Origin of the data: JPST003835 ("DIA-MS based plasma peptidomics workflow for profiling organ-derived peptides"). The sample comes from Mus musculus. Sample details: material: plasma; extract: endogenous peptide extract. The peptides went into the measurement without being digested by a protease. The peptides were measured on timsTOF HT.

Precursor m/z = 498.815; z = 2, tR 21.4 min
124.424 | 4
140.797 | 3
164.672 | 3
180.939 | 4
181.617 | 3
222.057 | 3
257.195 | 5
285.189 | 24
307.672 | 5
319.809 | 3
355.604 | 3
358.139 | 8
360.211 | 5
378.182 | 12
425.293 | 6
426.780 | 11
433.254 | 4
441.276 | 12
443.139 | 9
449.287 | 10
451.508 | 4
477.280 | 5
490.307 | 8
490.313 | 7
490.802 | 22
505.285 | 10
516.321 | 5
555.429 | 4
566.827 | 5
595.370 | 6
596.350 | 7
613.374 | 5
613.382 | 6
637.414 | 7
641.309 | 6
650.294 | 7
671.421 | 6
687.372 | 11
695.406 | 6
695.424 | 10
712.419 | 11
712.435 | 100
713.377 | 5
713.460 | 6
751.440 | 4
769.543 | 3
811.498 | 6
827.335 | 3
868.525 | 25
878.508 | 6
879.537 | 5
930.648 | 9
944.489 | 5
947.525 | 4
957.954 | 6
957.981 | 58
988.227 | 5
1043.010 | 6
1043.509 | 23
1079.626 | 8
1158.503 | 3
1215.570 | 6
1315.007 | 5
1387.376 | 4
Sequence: KGVPVRLEV (confidence 0.99)
Mods: none; Elemental formula: C45H81N13O12; Matched intensity: 33%; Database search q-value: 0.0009; Organism: Mus musculus
Peak annotations: 257.195 (a3); 285.189 (b3); 360.211 (y3); 490.307 (parent-17^2); 516.321 (y4); 637.414 (b6); 695.406 (y6-17); 712.435 (y6); 811.498 (y7); 868.525 (y8); 879.537 (b8)